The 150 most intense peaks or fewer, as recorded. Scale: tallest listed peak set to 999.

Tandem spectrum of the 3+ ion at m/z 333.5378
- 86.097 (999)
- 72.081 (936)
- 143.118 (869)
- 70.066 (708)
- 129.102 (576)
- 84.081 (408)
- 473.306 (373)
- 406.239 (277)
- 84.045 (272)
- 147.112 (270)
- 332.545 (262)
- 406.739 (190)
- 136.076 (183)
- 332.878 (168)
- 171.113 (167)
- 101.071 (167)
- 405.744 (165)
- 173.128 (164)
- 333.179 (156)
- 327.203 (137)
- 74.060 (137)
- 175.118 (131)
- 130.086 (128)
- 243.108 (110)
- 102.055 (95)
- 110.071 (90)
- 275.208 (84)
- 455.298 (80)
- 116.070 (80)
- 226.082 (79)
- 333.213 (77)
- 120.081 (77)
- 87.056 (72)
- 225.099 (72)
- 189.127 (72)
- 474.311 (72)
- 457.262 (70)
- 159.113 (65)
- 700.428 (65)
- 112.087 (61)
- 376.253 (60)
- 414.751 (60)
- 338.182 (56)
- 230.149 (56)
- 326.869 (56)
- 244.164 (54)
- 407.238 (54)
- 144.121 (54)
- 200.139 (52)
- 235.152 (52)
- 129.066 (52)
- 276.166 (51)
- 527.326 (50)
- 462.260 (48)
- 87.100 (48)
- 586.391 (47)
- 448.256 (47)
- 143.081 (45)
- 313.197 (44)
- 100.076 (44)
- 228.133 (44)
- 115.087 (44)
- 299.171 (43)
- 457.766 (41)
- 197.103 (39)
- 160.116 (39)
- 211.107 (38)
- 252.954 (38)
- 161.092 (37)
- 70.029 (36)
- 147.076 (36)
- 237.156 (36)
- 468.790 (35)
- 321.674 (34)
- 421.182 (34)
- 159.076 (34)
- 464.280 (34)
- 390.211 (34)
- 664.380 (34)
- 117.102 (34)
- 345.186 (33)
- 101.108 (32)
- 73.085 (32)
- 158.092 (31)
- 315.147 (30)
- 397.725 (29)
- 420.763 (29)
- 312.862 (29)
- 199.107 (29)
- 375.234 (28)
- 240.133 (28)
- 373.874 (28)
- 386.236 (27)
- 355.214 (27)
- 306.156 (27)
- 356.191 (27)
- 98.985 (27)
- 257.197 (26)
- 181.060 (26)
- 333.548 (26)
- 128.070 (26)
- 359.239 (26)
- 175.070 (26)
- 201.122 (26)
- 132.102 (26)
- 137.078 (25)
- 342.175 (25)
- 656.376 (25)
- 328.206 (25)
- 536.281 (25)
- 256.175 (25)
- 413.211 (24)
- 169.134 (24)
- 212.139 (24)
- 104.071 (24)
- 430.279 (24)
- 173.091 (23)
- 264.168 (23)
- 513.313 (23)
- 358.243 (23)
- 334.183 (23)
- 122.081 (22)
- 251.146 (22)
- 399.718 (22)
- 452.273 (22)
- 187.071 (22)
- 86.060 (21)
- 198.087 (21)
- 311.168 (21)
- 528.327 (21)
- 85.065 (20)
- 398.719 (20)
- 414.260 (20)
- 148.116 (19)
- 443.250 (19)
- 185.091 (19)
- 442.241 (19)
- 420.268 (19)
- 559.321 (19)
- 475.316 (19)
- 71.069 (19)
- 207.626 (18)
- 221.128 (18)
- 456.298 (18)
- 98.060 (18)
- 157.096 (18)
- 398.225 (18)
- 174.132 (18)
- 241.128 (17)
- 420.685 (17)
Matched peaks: 147.112 [y1 +K]; 74.060 [y1^2]; 275.208 [y2 +K]; 376.253 [y3 +T]; 473.306 [y4 +P]; 237.156 [y4^2]; 586.391 [y5 +L]; 700.428 [y6 +N]; 414.751 [y7^2 +Q]; 464.280 [y8^2 +V]; 171.113 [b2 +AV]; 299.171 [b3 +Q]; 413.211 [b4 +N]; 129.102 [y1-H2O]; 130.086 [y1-NH3]; 257.197 [y2-H2O]; 358.243 [y3-H2O]; 455.298 [y4-H2O]; 405.744 [y7-H2O^2]; 406.239 [y7-NH3^2]; 143.118 [a2]; 199.107 [int. PT]; 200.139 [int. VQ-CO]; 212.139 [int. TK-H2O]; 228.133 [int. VQ]; 230.149 [int. TK]; 243.108 [int. QN]; 327.203 [int. PTK]; 342.175 [int. VQN]; 356.191 [int. QNL]; 70.066 [imm P]; 72.081 [imm V]; 84.045 [imm Q-NH3]; 84.081 [imm K-NH3]; 86.097 [imm L/I]; 87.056 [imm N]; 101.071 [imm Q]; 101.108 [imm K]; 71.069 [imm P iso1]; 73.085 [imm V iso1]; 87.100 [imm L/I iso1]; 144.121 [a2 iso1]; 148.116 [y1 iso1]; 328.206 [int. PTK iso1]; 406.739 [y7-NH3^2 iso1]; 407.238 [y7-NH3^2 iso2]; 456.298 [y4-H2O iso1]; 474.311 [y4 iso1]; 475.316 [y4 iso2]
Peptide call: AVQNLPTKK, 0.99
Modified residues: none | Monoisotopic mass: 997.5920 Da | Precursor mass error: -0.5 ppm | Cleavages seen: 8 of 8 | From protein: Rho GTPase-activating protein 18 (ARHGAP18, Q8N392) | Precursor neutral mass: 997.592 Da

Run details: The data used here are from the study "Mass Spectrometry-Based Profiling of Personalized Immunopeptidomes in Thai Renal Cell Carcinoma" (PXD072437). Species: Homo sapiens. Tissue pulverised and lysed; HLA class I complexes immunopurified with W6/32 antibody on Protein G; peptides eluted in 10% acetic acid; offline RP-HPLC into 11 pooled fractions; nano LC-MS/MS on Q Exactive, label-free. Conditions of this sample: material: kidney tumour tissue; clinical group: renal cell carcinoma; extract: HLA class I immunopeptides (W6/32 immunoprecipitation); fraction: 10. No digest: the peptides were measured without adding a protease. Instrument used: Q Exactive HF.